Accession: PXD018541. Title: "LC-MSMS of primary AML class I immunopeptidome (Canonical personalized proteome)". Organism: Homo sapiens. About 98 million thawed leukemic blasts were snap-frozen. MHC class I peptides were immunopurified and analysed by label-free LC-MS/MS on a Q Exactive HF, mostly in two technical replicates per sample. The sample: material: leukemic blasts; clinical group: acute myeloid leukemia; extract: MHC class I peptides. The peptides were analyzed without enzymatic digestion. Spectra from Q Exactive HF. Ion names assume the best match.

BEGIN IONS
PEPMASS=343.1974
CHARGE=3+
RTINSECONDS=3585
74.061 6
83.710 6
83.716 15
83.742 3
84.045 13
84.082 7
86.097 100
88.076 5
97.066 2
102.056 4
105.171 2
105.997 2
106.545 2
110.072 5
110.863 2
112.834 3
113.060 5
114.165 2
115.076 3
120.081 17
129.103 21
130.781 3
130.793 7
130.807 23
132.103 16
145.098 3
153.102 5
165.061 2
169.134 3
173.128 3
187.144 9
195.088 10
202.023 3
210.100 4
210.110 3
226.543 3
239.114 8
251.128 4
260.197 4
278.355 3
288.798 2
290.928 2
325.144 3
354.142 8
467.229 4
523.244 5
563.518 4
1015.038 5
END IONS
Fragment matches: 74.061 = a1 | 84.082 = imm(K-17) | 86.097 = imm(L/I) | 110.072 = imm(H) | 132.103 = y1 | 239.114 = b2 | 354.142 = b3 | 467.229 = b4
Proposed sequence: THDLKTLSL
Confidence: probable, 95%
Modified residues: none
Molecular formula: C45H78N12O15
Monoisotopic mass: 1026.5710 Da
Bonds covered: 4 of 8
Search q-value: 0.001
Taxon: Homo sapiens